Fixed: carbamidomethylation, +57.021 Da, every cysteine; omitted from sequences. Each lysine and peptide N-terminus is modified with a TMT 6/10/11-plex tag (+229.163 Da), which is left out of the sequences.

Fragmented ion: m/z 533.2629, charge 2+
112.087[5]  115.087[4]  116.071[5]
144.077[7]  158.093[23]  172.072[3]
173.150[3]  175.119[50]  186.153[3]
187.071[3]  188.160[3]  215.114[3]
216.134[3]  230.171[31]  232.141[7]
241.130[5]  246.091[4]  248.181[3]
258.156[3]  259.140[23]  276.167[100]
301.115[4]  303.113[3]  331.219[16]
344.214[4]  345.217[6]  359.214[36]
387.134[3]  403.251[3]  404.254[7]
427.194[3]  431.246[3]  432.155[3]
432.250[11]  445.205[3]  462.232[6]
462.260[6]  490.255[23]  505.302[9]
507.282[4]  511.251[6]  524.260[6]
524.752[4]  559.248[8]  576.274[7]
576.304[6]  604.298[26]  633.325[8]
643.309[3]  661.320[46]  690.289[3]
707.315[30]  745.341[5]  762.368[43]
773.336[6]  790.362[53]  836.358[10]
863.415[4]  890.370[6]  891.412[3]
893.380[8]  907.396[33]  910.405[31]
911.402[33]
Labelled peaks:
ion	m/z
R-NH3 immonium	112.087
int NG-CO	144.077
y1-NH3	158.093
int NG	172.072
y1	175.119
int GE	187.071
intact tag	230.171
int MN	246.091
y2-H2O	258.156
y2-NH3	259.140
y2	276.167
int NGE	301.115
int MNG	303.113
a1	331.219
b1	359.214
int MNGE	432.155
y4-NH3	445.205
y4	462.232
a2	462.260
b2	490.255
p-H2O 2+	524.260
p-NH3 2+	524.752
y5-NH3	559.248
y5	576.274
a3	576.304
b3	604.298
a4	633.325
b4-H2O	643.309
b4	661.320
y6-NH3	690.289
y6	707.315
a5	762.368
b5-NH3	773.336
b5	790.362
a6	863.415
b6	891.412
Candidate sequences:
  EMNGETR (almost certain, 99%)
Calculated mass: 1064.5123 Da; Error: -1.0 ppm; Matched intensity: 73%; Bonds covered: 6 of 6; Source protein: Nucleolar RNA helicase 2 (DDX21, Q9NR30); Observed mass: 1064.511 Da; Residues whose order the peaks leave open: none

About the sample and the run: The study's record names Homo sapiens and Mus musculus. Digested with trypsin. Tandem mass spectra were obtained on LTQ Orbitrap by means of HCD fragmentation.